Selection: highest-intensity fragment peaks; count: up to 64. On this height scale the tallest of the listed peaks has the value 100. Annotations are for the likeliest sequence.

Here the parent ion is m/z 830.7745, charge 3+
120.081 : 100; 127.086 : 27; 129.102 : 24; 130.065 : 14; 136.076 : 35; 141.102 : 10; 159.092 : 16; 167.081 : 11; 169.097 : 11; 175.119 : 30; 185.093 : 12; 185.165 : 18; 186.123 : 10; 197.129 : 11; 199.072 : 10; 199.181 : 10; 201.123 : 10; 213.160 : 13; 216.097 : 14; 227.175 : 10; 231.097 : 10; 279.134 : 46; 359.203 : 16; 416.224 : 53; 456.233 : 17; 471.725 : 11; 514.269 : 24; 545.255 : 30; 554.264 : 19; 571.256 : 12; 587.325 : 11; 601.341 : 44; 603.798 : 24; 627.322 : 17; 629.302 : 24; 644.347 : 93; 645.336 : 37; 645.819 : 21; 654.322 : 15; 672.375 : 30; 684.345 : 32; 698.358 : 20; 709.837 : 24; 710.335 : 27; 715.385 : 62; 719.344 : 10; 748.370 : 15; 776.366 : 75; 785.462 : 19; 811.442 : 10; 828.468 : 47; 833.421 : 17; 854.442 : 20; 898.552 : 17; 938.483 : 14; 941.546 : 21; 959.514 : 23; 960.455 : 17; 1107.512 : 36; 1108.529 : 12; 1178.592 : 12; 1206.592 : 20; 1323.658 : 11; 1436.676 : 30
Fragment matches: y1 175.119, y3 359.203, y4 416.224, y5 587.325, y6 644.347, y7 715.385, y8 828.468, y9 941.546, b5 629.302, b6 776.366, b8 960.455, b9 1107.512, b9 2+ 554.264, b10 1206.592, b10 2+ 603.798, b11 2+ 654.322, b12 1436.676, y6-NH3 627.322, y7-NH3 698.358, y8-NH3 811.442, b8-H2O 2+ 471.725, b9-H2O 2+ 545.255, b12-H2O 2+ 709.837, b12-NH3 2+ 710.335, a6 748.370, a10 1178.592, PS-H2O internal 167.081, PS internal 185.093, LL-CO internal 199.181, VT internal 201.123, LL internal 227.175, TE internal 231.097, Imm-F 120.081
Rank 1: RSEQQFPSFVTELLLAGK(carb)GPSR 0.90
Modifications: carbamylation on K18
Monoisotopic mass: 2489.3027 Da
Precursor error: -0.4 ppm
Intensity explained: 60%
From protein: AMP deaminase (PTSG_05863, F2UD04)
Precursor neutral mass: 2489.302 Da
Residues the ladder does not order: R1-Q5, P7-S8, P20-S21

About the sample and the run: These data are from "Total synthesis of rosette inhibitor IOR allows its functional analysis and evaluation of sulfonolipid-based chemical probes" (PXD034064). The protein sample was treated with trypsin for digestion.